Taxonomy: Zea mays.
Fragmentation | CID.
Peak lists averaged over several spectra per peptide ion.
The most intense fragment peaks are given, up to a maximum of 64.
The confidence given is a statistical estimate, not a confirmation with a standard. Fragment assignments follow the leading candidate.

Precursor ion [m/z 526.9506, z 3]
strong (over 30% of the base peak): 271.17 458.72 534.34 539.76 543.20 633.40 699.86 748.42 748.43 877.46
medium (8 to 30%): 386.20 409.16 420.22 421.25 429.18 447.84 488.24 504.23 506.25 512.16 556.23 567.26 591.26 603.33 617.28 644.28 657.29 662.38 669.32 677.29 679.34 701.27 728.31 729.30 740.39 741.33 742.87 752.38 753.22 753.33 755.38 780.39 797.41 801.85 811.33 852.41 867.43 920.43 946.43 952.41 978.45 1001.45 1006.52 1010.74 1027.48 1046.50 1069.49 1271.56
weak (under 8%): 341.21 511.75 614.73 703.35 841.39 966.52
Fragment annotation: 421.25: y(3) | 534.34: y(4) | 633.40: y(5) | 748.43: y(6) | 877.46: y(7) | 1006.52: y(8) | 740.39: y(13) 2+ | 946.43: b(9) | 1027.48: b(10)-H2O
Suggested sequence: VSLSSVEEDVLFVR
Probability correct: 99%
Other possibilities: none in contention
Chemical formula: C70H115N17O24 | Calculated mass: 1577.8301 Da | Matched intensity: 23% | Bonds covered: 7 of 13 | Residues the ladder does not order: S2-V6, F12-R14